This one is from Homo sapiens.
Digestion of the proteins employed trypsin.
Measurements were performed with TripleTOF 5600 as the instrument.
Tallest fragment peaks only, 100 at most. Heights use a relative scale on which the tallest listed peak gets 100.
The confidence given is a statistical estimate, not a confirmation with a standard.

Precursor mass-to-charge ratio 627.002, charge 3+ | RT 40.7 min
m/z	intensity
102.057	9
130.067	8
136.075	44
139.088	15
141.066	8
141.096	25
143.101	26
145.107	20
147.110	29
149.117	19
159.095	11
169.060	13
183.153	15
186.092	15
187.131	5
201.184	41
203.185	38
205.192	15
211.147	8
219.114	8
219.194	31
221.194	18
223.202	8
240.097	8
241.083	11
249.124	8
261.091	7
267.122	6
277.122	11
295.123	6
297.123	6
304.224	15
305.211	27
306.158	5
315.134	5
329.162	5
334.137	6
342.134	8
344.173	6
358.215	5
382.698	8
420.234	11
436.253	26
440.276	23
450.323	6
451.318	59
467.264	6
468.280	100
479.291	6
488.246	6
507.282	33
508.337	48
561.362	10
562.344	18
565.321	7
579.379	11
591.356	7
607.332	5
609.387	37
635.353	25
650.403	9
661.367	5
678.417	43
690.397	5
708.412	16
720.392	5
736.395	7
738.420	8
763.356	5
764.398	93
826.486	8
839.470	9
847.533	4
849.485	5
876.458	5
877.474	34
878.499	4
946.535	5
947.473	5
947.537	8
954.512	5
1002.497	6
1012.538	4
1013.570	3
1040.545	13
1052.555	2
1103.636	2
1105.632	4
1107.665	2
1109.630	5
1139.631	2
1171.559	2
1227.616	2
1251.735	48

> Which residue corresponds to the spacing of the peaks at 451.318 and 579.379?
Subtraction gives 128.061, which matches the residue mass of glutamine (Q) (128.059).

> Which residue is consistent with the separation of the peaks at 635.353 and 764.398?
The gap amounts to 129.045; the matching residue is glutamate (E) at residue mass 129.043.

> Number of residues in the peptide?
Residues: 10.

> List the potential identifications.
[+304.2054]-MAQELYMEQK[+304.2054], 99%

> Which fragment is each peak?
451.318: y1; 579.379: y2; 708.412: y3; 839.470: y4; 420.234: y4++; 436.253: b1; 507.282: b2; 635.353: b3; 764.398: b4; 877.474: b5; 1040.545: b6; 1171.559: b7; 561.362: y2-H2O; 562.344: y2-NH3; 690.397: y3-H2O; 1227.616: y7-NH3; 479.291: a2; 736.395: a4; 849.485: a5; 1012.538: a6; 136.075: immonium Y; 305.211: tag ion

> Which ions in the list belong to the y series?
y1, y2, y3 and y4.